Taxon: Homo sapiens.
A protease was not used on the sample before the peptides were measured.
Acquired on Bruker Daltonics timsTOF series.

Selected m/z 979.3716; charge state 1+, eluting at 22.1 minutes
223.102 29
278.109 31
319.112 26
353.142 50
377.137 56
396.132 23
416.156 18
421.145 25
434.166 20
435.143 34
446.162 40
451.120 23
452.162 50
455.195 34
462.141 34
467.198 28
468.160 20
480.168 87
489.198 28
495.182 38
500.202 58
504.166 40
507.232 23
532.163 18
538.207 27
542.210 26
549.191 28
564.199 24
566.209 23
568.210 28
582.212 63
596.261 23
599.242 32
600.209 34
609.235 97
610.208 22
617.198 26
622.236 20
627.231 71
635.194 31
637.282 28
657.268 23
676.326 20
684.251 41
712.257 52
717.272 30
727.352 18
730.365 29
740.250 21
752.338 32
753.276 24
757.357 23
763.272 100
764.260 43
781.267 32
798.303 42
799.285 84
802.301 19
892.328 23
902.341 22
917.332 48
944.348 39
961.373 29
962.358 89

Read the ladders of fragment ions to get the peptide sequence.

The 1+ precursor ion, m/z 979.3716, has neutral mass 978.364 Da.

y series | from C-terminus | start H2O + H+ (19.018):
y ion 353.142: +334.124 = unidentified residues
y ion 500.202: +147.060 = F
y ion 892.328: +392.126 = unidentified residues
Last y ion to MH+: 87.04 = S

b series, read from the N-terminus, beginning at a proton (1.007):
b ion 480.168: +479.161 = unidentified residues
b ion 627.231: +147.063 = F
b ion 684.251: +57.020 = G
b ion 798.303: +114.052 = N
From the last b ion to the whole peptide (MH+, less water): 163.06 = Y

Partial sequence: S<392.126>FGNY.

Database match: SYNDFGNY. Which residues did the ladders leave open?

392.126: YND, 392.133 by calculation
The peptide's calculated mass is 978.372 Da.

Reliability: very strong, 99%
Explained peaks: 223.102 a2 | 278.109 y2-H2O | 353.142 y3 | 377.137 internal NDF | 434.166 internal NDFG | 462.141 b4-H2O | 480.168 b4 | 500.202 y4 | 599.242 a5 | 609.235 b5-H2O | 610.208 b5-NH3 | 627.231 b5 | 684.251 b6 | 712.257 y6-NH3 | 781.267 b7-NH3 | 798.303 b7 | 892.328 y7 | 961.373 p-H2O | 962.358 p-NH3